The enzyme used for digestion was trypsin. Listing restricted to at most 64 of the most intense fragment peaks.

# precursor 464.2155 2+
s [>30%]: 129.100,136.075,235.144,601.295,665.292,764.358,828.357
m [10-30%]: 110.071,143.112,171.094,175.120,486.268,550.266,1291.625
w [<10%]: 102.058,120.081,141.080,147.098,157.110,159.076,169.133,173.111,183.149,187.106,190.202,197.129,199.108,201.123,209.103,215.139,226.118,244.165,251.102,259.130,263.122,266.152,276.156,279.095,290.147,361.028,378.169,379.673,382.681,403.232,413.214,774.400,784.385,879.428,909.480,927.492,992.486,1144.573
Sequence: VYDM[Oxidation]IDR
Match probability: 0.99
PTMs: oxidation on M4
Theoretical neutral mass: 926.4168 Da
Precursor mass error: -0.3 ppm
Intensity explained: 65%
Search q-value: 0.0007
Ion assignments: 136.08 [imm(Y)] | 157.11 [y1-H2O] | 175.12 [y1] | 235.14 [a2] | 290.15 [y2] | 378.17 [b3] | 403.23 [y3] | 486.27 [y4-CH4SO] | 550.27 [y4] | 601.30 [y5-CH4SO] | 665.29 [y5] | 764.36 [y6-CH4SO] | 828.36 [y6]
Probably mixed in: VGLEAHEEIHKE (3+), giving 276.16 [y2] | 413.21 [y3] | 784.39 [y6] | 992.49 [y8] | 1291.63 [y11]